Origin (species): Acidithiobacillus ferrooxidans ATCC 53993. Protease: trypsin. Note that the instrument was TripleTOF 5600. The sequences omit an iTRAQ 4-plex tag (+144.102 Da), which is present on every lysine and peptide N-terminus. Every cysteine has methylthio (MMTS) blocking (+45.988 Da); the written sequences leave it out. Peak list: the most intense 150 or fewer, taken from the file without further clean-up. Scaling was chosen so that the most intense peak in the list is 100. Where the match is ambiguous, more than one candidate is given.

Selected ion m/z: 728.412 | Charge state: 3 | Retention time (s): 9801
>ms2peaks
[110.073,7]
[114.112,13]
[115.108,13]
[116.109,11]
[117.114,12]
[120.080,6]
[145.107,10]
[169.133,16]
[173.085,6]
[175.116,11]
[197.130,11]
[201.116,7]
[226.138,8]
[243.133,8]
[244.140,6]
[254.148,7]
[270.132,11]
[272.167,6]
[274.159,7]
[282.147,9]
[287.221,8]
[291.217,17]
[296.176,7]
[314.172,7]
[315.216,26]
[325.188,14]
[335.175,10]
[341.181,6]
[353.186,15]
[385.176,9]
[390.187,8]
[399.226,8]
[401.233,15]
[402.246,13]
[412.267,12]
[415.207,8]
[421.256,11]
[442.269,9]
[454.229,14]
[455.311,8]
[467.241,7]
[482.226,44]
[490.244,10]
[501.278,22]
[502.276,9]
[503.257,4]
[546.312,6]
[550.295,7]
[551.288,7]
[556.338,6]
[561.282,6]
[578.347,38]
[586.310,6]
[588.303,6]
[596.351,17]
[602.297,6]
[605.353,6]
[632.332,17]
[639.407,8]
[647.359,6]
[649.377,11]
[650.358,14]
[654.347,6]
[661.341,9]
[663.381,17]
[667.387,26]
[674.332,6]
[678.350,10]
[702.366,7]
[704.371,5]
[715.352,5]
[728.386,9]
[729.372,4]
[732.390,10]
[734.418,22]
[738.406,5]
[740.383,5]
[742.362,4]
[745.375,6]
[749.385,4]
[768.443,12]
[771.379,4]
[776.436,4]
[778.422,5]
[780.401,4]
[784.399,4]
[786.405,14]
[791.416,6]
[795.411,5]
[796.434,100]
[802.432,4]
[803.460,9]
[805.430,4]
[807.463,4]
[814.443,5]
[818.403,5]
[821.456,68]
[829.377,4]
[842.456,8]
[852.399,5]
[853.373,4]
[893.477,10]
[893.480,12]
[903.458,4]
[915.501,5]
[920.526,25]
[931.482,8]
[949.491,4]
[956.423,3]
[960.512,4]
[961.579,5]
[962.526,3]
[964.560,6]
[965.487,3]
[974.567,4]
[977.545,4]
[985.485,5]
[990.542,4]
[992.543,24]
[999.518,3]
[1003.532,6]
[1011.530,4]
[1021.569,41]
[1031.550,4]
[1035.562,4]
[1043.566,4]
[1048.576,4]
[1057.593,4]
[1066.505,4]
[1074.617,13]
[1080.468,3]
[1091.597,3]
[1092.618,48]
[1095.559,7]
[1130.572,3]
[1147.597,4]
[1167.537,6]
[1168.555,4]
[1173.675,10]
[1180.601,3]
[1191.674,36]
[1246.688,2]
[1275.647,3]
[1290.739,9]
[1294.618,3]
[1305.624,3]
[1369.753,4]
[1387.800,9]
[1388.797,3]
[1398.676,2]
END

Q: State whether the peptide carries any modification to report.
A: The answer is no.

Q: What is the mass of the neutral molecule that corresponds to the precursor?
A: 2182.214 Da, obtained as 3 × (m/z − 1.00728).

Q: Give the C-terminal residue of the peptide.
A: Arginine, written R.

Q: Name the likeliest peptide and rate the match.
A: GLPPSAEPVVATVSALEFVR - 99%

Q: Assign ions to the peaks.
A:
796.43,b7
821.46,y7
1092.62,y10
482.23,internal-PPSAE
1021.57,y9
578.35,b5-H2O
1191.67,y11
315.22,b2
667.39,b6
920.53,y8
992.54,b9
734.42,y6
596.35,b5
663.38,y5
169.13,internal-PV-CO
115.11,reporter ion
114.11,reporter ion
893.48,b8
412.27,b3
117.11,reporter ion
175.12,y1
197.13,internal-PV
649.38,b6-H2O
116.11,reporter ion
421.26,y3
1173.68,y11-H2O
145.11,tag ion
1290.74,y12
1387.80,y13
282.15,internal-PPS
243.13,internal-LE
287.22,a2
550.30,y4
314.17,internal-ALE
120.08,imm. F
964.56,a9
778.42,b7-H2O
1388.80,y13 isotope